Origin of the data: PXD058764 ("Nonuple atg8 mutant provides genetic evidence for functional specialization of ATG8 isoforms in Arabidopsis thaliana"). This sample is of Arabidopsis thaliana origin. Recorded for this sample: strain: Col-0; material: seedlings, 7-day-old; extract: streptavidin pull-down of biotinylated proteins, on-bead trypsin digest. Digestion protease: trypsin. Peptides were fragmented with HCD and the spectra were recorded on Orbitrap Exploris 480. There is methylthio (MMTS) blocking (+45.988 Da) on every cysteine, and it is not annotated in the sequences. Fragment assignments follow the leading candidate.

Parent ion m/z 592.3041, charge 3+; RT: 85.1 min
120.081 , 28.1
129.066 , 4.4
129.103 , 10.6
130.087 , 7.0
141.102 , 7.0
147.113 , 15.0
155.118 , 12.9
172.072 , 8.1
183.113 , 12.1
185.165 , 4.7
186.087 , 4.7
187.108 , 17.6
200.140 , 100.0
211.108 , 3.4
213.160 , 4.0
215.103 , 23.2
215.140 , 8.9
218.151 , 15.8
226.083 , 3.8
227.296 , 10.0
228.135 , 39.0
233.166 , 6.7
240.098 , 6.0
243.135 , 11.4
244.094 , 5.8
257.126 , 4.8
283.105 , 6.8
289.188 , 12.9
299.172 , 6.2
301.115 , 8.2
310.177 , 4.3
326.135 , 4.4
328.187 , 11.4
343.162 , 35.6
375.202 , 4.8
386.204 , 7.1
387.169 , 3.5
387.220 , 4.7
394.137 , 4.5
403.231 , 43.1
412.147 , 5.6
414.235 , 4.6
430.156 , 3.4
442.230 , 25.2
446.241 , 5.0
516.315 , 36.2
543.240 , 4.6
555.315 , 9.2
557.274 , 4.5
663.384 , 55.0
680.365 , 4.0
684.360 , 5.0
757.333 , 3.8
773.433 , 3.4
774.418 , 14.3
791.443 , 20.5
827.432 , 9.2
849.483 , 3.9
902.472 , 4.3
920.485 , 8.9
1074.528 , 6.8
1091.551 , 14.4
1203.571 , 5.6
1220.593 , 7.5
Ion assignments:
  200.140 a2
  663.384 y6
  403.231 y4
  228.135 b2
  516.315 y5
  343.162 b3
  120.081 F immonium
  442.230 b4
  215.103 internal-DV
  791.443 y7
  187.108 internal-DV-CO
  218.151 y2
  147.113 y1
  1091.551 y10
  774.418 y7-NH3
  289.188 y3
  243.135 internal-LE
  328.187 internal-IDV
  129.103 y1-H2O
  555.315 b5
  215.140 internal-LE-CO
  920.485 y8
  301.115 internal-EGN
  172.072 internal-GN
  1220.593 y11
  386.204 y4-NH3
  130.087 y1-NH3
  1074.528 y10-NH3
  283.105 internal-EGN-H2O
  299.172 internal-INA
  244.094 internal-NE
  1203.571 y11-NH3
  446.241 internal-FINA
  684.360 b6
  257.126 internal-NAA
  375.202 internal-FIN
  186.087 internal-NA
  185.165 internal-VL-CO
  414.235 a4
  326.135 b3-NH3
  902.472 y8-H2O
  213.160 internal-VL
  226.083 internal-NE-H2O
  211.108 b2-NH3
  430.156 internal-EGNE
Match: NIDVLEGNEQFINAAK
Confidence: 99%
Next best: none in contention
Mods: none
Calculated monoisotopic mass: 1773.8897 Da
Precursor mass error: +0.4 ppm
Share of listed intensity explained: 86%
Bond coverage: 13 of 15
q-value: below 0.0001
Protein match: Trypsin (P00761)